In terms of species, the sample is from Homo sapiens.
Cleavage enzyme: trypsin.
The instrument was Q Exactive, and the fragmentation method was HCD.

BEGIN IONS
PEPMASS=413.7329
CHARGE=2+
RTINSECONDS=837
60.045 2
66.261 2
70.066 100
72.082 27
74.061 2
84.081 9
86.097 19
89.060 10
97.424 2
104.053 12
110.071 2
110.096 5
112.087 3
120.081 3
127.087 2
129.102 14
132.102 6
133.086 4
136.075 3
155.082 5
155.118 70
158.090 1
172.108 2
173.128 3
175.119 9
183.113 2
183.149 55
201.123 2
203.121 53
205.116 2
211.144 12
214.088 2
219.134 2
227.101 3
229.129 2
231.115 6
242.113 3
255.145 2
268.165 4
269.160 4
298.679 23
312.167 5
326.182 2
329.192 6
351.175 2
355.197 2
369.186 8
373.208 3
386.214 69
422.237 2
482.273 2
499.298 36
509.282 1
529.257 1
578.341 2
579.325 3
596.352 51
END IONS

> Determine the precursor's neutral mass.
825.451 Da, which is the difference m/z − 1.00728 multiplied by 2.

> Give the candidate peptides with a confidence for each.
{"VMPLGPGR": "99%"}

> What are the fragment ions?
175.119 is y1+, 329.192 is y3+, 386.214 is y4+, 499.298 is y5+, 596.352 is y6+, 298.679 is y6++, 231.115 is b2+, 158.090 is y1-NH3+, 312.167 is y3-NH3+, 369.186 is y4-NH3+, 482.273 is y5-NH3+, 579.325 is y6-NH3+, 203.121 is a2+, 127.087 is internal GP-CO, 155.082 is internal GP, 183.149 is internal PL-CO, 211.144 is internal PL, 268.165 is internal PLG, 422.237 is internal PLGPG, 70.066 is imm P, 72.082 is imm V, 86.097 is imm L/I, 104.053 is imm M, 112.087 is imm R-NH3

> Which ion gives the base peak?
m/z 70.066, ion imm P, the immonium ion of proline.

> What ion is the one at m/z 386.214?
m/z 386.214 is due to y4+, that is, the last 4 residues (GPGR), charge 1+.

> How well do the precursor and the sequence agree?
The m/z should be 413.7338 in theory, so the error is -2.2 ppm.